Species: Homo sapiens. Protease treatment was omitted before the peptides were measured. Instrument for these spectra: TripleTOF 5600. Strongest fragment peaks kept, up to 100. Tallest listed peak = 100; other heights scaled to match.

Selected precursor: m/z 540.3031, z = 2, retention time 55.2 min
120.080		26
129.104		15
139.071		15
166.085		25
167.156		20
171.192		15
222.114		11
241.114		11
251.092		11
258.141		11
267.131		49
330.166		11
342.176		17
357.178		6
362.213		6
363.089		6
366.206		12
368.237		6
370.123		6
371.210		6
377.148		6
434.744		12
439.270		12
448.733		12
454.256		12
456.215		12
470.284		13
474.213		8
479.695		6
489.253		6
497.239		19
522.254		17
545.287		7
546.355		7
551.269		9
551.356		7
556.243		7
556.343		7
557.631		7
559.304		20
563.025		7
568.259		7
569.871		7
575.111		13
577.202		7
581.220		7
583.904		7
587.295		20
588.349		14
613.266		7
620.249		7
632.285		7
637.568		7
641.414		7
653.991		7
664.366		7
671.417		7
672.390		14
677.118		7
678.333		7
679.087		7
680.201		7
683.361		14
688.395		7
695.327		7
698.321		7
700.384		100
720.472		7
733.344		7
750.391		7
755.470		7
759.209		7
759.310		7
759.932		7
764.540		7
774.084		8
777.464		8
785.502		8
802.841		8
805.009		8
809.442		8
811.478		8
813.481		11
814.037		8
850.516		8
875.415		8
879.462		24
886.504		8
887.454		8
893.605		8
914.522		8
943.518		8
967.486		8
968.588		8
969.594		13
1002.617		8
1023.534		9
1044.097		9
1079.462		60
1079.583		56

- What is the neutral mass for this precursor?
  1078.592 Da [(m/z − 1.00728) × 2].

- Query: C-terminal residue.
  F, phenylalanine.

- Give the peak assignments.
  120.080: immonium F
166.085: y1
241.114: b2-NH3
258.141: b2
267.131: y2
342.176: b6-NH3^2+
362.213: y3-H2O
456.215: b4-H2O
474.213: b4
559.304: a5
587.295: b5
672.390: a6
683.361: b6-NH3
700.384: b6
813.481: b7
914.522: b8
1079.583: precursor

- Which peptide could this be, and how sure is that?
  KETDLILTF (0.99)

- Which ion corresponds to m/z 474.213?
  The peak at m/z 474.213 is b4: the first 4 residues (KETD), charge 1+.